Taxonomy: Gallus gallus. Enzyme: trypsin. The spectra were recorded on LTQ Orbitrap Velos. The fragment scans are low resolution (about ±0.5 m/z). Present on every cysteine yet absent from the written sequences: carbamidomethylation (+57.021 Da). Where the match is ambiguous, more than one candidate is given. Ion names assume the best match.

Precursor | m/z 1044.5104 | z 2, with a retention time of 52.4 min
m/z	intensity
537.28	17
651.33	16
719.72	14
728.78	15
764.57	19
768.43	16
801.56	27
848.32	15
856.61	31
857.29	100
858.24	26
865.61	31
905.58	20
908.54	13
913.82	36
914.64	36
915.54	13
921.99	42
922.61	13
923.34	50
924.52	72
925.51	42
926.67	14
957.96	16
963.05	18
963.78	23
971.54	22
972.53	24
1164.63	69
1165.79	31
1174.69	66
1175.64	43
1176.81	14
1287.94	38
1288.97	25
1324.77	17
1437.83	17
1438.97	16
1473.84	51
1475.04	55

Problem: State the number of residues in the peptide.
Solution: Peptide length = 17 residues.

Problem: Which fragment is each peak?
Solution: 537.28 = y4, 651.33 = y5, 764.57 = y6, 924.52 = y7, 1174.69 = y9, 1287.94 = y10, 1473.84 = y12, 865.61 = y14^2+, 923.34 = y15^2+, 914.64 = b8, 1164.63 = b10, 1324.77 = b11, 1437.83 = b12, 719.72 = b12^2+, 921.99 = b15^2+, 971.54 = b16^2+, 801.56 = b7 or y13^2+, 915.54 = b8 13C, 925.51 = y7 13C, 1165.79 = b10 13C, 1175.64 = y9 13C, 1288.97 = y10 13C, 1438.97 = b12 13C, 1475.04 = y12 13C

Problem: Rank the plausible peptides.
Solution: {"NEDQKGELHICLNYQVK": "firm"}